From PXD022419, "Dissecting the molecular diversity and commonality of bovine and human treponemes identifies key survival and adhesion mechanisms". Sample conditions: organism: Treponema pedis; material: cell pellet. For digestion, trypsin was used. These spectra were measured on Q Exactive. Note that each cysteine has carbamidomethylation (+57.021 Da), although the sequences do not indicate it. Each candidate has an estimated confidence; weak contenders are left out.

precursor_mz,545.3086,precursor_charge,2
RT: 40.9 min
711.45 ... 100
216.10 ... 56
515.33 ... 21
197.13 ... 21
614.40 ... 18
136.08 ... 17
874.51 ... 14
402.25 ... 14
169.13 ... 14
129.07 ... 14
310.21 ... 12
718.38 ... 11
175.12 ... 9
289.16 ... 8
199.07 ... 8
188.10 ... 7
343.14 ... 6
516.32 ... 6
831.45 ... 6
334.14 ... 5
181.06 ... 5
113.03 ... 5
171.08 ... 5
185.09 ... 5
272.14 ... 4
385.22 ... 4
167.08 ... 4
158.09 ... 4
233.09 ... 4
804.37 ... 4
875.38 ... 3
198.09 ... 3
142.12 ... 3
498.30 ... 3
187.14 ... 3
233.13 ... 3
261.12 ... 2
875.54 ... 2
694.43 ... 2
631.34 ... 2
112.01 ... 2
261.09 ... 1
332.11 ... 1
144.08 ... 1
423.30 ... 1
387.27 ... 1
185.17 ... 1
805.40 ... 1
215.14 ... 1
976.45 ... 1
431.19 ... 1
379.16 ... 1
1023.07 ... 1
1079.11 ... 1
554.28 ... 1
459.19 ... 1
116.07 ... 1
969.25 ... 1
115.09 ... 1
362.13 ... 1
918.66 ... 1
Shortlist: {"TNYPVILGGR": 0.99}
PTMs: none
Matched intensity: 75%
Backbone bonds with an ion: 7 of 9
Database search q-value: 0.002
Neutral mass: 1088.603 Da
Termini: one end was not made by the enzyme
Stretches of unproven order: T1-N2
Ion assignments:
m/z 175.12: y1
m/z 289.16: y3
m/z 402.25: y4
m/z 515.33: y5
m/z 614.40: y6
m/z 711.45: y7
m/z 874.51: y8
m/z 216.10: b2
m/z 379.16: b3
m/z 158.09: y1-NH3
m/z 272.14: y3-NH3
m/z 385.22: y4-NH3
m/z 498.30: y5-NH3
m/z 694.43: y7-NH3
m/z 198.09: b2-H2O
m/z 199.07: b2-NH3
m/z 362.13: b3-NH3
m/z 459.19: b4-NH3
m/z 188.10: a2
m/z 169.13: internal-PV-CO
m/z 197.13: internal-PV
m/z 233.13: internal-YP-CO
m/z 261.12: internal-YP
m/z 310.21: internal-PVI
m/z 423.30: internal-PVIL
m/z 136.08: imm Y